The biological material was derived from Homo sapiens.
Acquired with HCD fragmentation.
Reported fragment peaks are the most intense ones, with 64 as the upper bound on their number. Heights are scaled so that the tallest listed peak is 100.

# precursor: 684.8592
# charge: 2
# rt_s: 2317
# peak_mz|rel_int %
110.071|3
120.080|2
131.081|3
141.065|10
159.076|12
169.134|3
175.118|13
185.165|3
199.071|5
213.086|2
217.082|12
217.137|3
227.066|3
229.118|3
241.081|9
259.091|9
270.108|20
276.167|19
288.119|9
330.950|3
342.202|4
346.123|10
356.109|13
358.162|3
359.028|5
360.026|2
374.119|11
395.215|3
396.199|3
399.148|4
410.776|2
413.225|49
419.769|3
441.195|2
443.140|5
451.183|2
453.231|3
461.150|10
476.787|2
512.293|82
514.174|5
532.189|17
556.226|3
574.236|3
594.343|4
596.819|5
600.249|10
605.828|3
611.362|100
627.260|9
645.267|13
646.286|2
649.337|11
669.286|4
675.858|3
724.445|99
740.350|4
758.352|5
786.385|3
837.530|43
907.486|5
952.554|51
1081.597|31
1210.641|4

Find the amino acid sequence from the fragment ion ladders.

Given a precursor m/z of 684.8592 and a charge of 2+, the neutral mass equals 1367.704 Da.

y ions read from the C-terminal end; the starting point is water plus a proton (19.018):
y1 175.118: +156.100 = R
y2 276.167: +101.049 = T
y3 413.225: +137.058 = H
y4 512.293: +99.068 = V
y5 611.362: +99.069 = V
y6 724.445: +113.083 = L/I
y7 837.530: +113.085 = L/I
y8 952.554: +115.024 = D
y9 1081.597: +129.043 = E
y10 1210.641: +129.044 = E
How far from the last y ion to MH+? 158.07 = a mass that would fit A + S, or G + T

Beginning at a proton (1.007), read the b ions from the N-terminus:
b2 159.076: +158.069 = a mass that would fit A + S, or G + T
b3 288.119: +129.043 = E
b5 532.189: +244.070 = a mass that would fit D + E, or M(+15.99) + P
b6 645.267: +113.078 = L/I
b7 758.352: +113.085 = L/I

Result: [gap 158.069]EEDLLVVHTR, incomplete where a mass is shown. I and L are not distinguished.

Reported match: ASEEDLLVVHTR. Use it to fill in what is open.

158.069 = AS (calculated 158.069)
The whole peptide comes to 1367.704 Da, against 1367.704 measured.

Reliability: 0.99
Identified fragments: 110.07 (imm(H)); 131.08 (a2); 141.07 (b2-18); 159.08 (b2); 175.12 (y1); 199.07 (int SE-18); 217.08 (int SE); 229.12 (int DL); 241.08 (int EE-18); 259.09 (int EE); 270.11 (b3-18); 276.17 (y2); 288.12 (b3); 342.20 (int DLL); 346.12 (int SEE); 356.11 (int EED-18); 358.16 (int EDL); 374.12 (int EED); 395.22 (y3-18); 396.20 (y3-17); 399.15 (b4-18); 413.23 (y3); 461.15 (int SEED); 476.79 (y8^2+); 512.29 (y4); 514.17 (b5-18); 532.19 (b5); 596.82 (y10-18^2+); 605.83 (y10^2+); 611.36 (y5); 627.26 (b6-18); 645.27 (b6); 649.34 (y11^2+); 675.86 (precursor-18^2+); 724.45 (y6); 740.35 (b7-18); 758.35 (b7); 837.53 (y7); 952.55 (y8); 1081.60 (y9); 1210.64 (y10)